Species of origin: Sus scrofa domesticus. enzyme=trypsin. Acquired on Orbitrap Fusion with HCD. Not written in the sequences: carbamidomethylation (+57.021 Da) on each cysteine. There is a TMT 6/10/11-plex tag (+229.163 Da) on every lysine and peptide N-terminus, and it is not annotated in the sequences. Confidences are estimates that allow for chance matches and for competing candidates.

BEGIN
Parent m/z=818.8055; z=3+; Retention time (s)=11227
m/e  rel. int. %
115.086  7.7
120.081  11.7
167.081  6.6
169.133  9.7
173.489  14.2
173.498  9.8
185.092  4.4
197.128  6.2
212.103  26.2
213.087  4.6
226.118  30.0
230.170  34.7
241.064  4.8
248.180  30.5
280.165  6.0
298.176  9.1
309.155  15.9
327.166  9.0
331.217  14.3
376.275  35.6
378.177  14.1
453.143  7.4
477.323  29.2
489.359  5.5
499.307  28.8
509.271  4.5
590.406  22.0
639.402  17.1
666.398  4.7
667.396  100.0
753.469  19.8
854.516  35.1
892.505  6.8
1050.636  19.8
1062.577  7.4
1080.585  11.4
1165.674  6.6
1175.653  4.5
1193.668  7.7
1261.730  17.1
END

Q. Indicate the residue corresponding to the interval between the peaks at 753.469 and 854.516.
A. Taking the difference yields 101.047, in agreement with threonine (T), residue mass 101.048.

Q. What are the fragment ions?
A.
mz,ion
376.275,y1 +K
477.323,y2 +T
590.406,y3 +L
753.469,y4 +Y
854.516,y5 +T
1050.636,y7 +PV
1261.730,y9 +PN
331.217,b1 +T
499.307,b3 +PA
667.396,b5 +PA
892.505,b7 +PQ
1080.585,b9 +TS
1193.668,b10 +L
1062.577,b9-H2O
1175.653,b10-H2O
639.402,a5
1165.674,a10
169.133,int(PV-CO)
197.128,int(PV)
212.103,int(PN)
226.118,int(PQ)
280.165,int(SLP-H2O)
298.176,int(SLP)
309.155,int(PNP)
327.166,int(PQT)
509.271,int(PNPVT)
230.170,intact tag

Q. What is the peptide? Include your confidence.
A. TPAPAPQTSLPNPVTYLTK
Est. probability: 0.99

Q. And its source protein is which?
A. NADH dehydrogenase [ubiquinone] 1 beta subcomplex subunit 10 (A0A8D0R7A9), residues 140 to 158 (not unique: other genes encoding it, 2).